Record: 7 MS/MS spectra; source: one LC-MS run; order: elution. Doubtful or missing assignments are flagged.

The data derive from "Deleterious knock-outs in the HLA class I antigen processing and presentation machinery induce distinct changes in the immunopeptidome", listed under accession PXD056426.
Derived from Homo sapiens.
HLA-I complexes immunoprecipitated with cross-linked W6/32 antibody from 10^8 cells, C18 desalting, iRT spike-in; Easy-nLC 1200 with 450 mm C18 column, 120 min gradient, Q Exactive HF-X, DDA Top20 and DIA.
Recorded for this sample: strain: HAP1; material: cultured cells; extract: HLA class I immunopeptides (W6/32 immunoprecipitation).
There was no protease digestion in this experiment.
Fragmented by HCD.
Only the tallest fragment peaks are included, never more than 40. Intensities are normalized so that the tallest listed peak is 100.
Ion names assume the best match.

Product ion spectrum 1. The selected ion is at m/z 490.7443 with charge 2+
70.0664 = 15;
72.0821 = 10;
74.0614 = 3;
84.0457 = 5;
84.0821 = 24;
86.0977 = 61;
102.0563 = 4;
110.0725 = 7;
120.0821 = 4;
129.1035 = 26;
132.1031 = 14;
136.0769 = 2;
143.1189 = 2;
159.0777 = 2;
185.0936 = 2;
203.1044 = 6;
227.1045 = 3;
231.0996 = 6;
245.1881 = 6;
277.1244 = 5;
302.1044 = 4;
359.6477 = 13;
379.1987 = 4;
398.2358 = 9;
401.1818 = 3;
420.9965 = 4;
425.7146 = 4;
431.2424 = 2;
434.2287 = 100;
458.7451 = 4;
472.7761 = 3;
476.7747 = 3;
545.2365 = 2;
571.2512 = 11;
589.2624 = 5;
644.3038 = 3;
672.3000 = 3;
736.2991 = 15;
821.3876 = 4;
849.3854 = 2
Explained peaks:
* 86.0977 = immonium L/I
* 736.2991 = b6
* 132.1031 = y1
* 359.6477 = b6-18^2
* 571.2512 = b5-18
* 245.1881 = y2
* 84.0457 = immonium E-18
* 589.2624 = b5
* 102.0563 = immonium E
* 458.7451 = precursor-64^2
* 821.3876 = a7
* 672.3000 = b6-64
* 74.0614 = immonium T
* 401.1818 = b3
* 849.3854 = b7
Ranked matches: {"REDSTM(ox)IL": "90%"}

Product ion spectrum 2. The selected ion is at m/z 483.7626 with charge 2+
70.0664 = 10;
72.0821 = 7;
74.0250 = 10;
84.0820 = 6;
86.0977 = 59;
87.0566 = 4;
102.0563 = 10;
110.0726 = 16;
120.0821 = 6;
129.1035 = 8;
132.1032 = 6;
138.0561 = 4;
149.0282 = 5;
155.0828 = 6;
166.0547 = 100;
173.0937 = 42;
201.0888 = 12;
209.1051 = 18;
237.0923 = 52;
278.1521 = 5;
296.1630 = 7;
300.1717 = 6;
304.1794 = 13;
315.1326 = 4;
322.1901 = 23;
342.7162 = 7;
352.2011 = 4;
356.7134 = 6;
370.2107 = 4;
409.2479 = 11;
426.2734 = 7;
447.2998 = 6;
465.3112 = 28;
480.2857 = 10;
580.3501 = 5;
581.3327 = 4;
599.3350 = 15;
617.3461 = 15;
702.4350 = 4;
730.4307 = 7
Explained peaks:
* 166.0547 = y1
* 86.0977 = immonium L/I
* 237.0923 = y2
* 173.0937 = y2-64
* 322.1901 = b3
* 209.1051 = b2
* 110.0726 = immonium H
* 617.3461 = b6
* 599.3350 = b6-18
* 304.1794 = b3-18
* 409.2479 = internal IPPT
* 480.2857 = internal PPTLA
* 70.0664 = immonium P
* 102.0563 = y1-64
* 730.4307 = b7
* 296.1630 = internal PPT
* 300.1717 = b6-18^2
* 356.7134 = b7-18^2
* 278.1521 = internal PPT-18
* 702.4350 = a7
* 581.3327 = y6-64
Ranked matches: {"HAIPPTLAM(ox)": "95%"}

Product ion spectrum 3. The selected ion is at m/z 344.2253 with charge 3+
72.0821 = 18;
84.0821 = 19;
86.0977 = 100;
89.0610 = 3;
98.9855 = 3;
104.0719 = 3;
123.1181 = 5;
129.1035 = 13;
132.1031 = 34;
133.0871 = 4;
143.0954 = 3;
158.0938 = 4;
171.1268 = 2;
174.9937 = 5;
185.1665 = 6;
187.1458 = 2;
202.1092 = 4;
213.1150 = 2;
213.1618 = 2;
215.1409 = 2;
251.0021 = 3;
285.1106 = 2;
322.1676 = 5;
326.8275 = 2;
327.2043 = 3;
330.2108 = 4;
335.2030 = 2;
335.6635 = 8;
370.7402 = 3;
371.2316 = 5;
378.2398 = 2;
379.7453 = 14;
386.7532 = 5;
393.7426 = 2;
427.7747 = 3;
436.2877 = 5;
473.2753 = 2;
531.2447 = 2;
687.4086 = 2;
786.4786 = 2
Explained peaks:
* 86.0977 = immonium L/I
* 132.1031 = y1
* 84.0821 = immonium K-17
* 72.0821 = immonium V
* 185.1665 = internal LV-28
* 393.7426 = b7^2
* 687.4086 = b6
* 473.2753 = b4
* 187.1458 = internal TL-28
* 786.4786 = b7
* 213.1618 = internal LV
* 335.2030 = b6-18^2
* 215.1409 = internal TL
Ranked matches: {"KTDKTLVLL": "80%"}

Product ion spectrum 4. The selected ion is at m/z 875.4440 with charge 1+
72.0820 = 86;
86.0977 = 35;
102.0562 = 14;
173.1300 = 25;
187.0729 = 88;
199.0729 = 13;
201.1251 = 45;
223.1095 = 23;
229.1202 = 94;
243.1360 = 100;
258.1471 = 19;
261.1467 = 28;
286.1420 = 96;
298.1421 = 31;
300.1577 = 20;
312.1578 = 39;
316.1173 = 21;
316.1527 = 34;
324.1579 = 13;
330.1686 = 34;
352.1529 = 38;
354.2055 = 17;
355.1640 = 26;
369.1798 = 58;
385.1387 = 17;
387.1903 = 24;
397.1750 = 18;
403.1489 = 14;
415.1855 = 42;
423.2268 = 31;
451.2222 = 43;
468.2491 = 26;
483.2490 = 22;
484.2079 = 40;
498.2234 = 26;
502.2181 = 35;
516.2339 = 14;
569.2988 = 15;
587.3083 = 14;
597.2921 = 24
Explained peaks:
* 243.1360 = y2-18
* 286.1420 = b3
* 187.0729 = b2
* 72.0820 = immonium V
* 415.1855 = b4
* 484.2079 = b5-18
* 312.1578 = internal ESI-18
* 86.0977 = immonium L/I
* 502.2181 = b5
* 330.1686 = internal ESI
* 316.1527 = internal VES
* 298.1421 = internal VES-18
* 261.1467 = y2
* 597.2921 = b6-18
* 387.1903 = a4
* 258.1471 = a3
* 397.1750 = b4-18
* 102.0562 = immonium E
Ranked matches: {"GEVESIEL": "95%"}

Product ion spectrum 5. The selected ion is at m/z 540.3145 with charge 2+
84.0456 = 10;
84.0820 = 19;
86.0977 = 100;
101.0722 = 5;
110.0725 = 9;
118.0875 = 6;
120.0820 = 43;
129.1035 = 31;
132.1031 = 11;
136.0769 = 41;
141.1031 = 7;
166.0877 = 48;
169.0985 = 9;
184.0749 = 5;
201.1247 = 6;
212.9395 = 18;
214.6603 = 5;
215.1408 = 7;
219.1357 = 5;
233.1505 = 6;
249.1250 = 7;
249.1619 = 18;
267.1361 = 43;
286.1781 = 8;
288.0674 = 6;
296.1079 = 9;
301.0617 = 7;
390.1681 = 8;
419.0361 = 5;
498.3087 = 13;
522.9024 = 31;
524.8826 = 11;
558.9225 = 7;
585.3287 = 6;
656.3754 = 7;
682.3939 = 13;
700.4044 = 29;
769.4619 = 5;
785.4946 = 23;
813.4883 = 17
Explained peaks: no ion series assigned
Ranked matches: no confident match

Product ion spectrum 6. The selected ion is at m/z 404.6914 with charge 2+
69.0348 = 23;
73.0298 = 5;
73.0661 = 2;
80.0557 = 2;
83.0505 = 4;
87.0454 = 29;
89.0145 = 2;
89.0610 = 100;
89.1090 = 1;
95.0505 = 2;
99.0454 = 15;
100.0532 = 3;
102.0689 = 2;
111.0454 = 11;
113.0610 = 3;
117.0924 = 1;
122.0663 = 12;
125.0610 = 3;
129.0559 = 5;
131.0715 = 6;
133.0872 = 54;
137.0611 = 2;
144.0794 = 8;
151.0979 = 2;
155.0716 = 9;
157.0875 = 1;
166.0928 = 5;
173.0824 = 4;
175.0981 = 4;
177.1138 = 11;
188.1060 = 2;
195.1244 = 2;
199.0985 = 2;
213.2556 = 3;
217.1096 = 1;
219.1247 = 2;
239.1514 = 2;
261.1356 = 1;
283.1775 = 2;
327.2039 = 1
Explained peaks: no ion series assigned
Ranked matches: no confident match

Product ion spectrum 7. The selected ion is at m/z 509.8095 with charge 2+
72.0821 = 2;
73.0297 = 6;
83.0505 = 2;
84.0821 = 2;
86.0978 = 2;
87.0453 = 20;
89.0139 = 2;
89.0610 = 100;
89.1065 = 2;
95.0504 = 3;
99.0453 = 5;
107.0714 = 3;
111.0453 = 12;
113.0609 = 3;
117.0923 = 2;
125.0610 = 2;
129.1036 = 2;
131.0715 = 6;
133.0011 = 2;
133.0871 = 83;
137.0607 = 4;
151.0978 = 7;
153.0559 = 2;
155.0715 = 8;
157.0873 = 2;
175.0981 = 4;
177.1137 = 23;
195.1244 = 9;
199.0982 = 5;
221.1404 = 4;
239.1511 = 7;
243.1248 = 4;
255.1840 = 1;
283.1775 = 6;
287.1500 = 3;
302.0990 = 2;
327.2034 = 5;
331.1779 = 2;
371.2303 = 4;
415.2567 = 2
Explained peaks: no ion series assigned
Ranked matches: no confident match